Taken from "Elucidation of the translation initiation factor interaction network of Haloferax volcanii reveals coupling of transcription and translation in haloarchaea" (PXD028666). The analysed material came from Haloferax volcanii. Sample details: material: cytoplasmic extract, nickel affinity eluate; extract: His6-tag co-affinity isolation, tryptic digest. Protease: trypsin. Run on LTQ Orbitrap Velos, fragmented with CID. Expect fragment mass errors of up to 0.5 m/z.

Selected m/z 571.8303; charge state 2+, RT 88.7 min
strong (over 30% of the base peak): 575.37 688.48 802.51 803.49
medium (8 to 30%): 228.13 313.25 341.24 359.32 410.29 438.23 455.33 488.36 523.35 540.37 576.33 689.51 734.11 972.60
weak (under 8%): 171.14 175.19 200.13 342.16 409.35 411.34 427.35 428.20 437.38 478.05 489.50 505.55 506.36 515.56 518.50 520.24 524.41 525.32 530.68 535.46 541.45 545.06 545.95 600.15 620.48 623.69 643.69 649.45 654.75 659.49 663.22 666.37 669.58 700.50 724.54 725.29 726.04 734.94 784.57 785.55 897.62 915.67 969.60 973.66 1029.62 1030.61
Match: LGGINISELAR
Probability: 0.99
Other contenders: none found
Calculated monoisotopic mass: 1141.6455 Da; Share of listed intensity explained: 71%; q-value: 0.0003; Neutral mass: 1141.646 Da; Order not shown by the fragments: L9-A10
Peak labels: {"y7+": 802.51, "y5+": 575.37, "y6+": 688.48, "y7+ isotope": 803.49, "a4+": 313.25, "b5-NH3+": 438.23, "y5+ isotope": 576.33, "y3+": 359.32, "y4+": 488.36, "y9+": 972.60, "y6+ isotope": 689.51, "a6+": 540.37, "b5+": 455.33, "b3+": 228.13, "b4+": 341.24, "y10+": 1029.62, "y8+": 915.67, "y10+ isotope": 1030.61, "y9+ isotope": 973.66, "b2+": 171.14, "a5+": 427.35, "y4+ isotope": 489.50, "b5-H2O+": 437.38, "a3+": 200.13, "y1+": 175.19}